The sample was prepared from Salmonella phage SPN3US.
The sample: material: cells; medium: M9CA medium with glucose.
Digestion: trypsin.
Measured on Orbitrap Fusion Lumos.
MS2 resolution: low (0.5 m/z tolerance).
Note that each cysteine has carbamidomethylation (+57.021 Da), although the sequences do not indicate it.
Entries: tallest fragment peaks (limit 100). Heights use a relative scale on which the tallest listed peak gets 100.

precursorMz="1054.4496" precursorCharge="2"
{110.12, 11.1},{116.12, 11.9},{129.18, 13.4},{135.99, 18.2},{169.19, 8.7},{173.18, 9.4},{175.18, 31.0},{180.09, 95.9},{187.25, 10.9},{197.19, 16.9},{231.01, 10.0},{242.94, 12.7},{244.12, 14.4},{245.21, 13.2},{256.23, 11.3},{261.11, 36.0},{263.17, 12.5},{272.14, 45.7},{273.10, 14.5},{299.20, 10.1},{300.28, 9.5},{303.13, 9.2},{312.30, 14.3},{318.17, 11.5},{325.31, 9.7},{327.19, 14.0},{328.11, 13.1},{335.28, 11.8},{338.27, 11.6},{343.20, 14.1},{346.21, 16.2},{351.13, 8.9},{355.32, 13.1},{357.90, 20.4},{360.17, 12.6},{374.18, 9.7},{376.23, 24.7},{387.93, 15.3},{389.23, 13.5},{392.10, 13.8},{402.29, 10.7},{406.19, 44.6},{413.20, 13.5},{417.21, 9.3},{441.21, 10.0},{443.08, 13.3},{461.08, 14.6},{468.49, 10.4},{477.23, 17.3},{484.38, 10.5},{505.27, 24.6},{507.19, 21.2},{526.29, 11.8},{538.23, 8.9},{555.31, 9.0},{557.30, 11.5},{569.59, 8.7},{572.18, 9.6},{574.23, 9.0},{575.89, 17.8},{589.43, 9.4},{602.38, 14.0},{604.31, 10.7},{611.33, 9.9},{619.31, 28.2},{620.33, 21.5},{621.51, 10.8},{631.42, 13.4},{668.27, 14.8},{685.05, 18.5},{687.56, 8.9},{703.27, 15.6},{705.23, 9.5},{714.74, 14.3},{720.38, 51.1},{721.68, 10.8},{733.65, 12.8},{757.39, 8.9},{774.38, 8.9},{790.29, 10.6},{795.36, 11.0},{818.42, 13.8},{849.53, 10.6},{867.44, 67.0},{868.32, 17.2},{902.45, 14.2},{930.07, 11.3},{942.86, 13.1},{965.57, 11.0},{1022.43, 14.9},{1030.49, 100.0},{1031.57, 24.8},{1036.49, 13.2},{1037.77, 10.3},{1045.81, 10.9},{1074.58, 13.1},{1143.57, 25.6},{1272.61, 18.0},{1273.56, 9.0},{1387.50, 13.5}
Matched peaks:
mz,ion
135.99,Imm-Y
175.18,y1
261.11,b2
318.17,y2-NH3
335.28,y2
376.23,b3
406.19,y3
477.23,a4
505.27,y4 or b4
619.31,y5
703.27,b6-H2O
720.38,y6
867.44,y7
868.32,y7 iso1
1030.49,y8
1031.57,y8 iso1
1143.57,y9
1272.61,y10
1273.56,y10 iso1
1387.50,y11
Proposed peptides:
1. LM[+15.9949]DEDTDEIYFTNVACR 0.99
Modifications: oxidation on M2
Monoisotopic mass: 2106.8874 Da
Error: -1.3 ppm
Intensity explained: 35%
Measured neutral mass: 2106.885 Da
Residues the ladder does not order: L1-M2, E4-T6, N13-V14